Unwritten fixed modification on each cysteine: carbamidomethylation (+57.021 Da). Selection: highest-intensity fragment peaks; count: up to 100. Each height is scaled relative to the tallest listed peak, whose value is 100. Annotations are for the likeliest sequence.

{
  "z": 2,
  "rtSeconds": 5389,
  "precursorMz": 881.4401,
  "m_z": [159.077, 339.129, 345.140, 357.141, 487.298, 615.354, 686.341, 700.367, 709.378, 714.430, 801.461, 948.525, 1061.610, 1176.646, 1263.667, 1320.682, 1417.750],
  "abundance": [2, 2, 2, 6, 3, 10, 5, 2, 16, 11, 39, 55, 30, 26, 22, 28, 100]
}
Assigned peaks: y13 1417.750, y8 948.525, y7 801.461, y9 1061.610, y12 1320.682, y10 1176.646, y11 1263.667, y13++ 709.378, y6 714.430, y5 615.354, int DPGS 357.141, y4 487.298, y13-H2O++ 700.367, b2 159.077, b4 345.140
Ranking:
#1 SAADPGSDLFSVQALQR (prob. 0.99)
Modifications: none | Calculated mass: 1760.8693 Da | Bonds covered: 11 of 16 | Source protein: Spectrin alpha chain, erythrocytic 1 (SPTA1, P02549) | Residues: 1207-1223 | Taxon: Homo sapiens | Order taken from the database: S1-A2, A3-D4, A14-R17

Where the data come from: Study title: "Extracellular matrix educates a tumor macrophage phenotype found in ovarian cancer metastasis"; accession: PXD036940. The sample analysed here came from Homo sapiens. Sample details: clinical group: ovarian cancer metastasis; extract: ECM enrichment, urea solubilization, trypsin digest. Cleaved with trypsin. Instrument for these spectra: Q Exactive.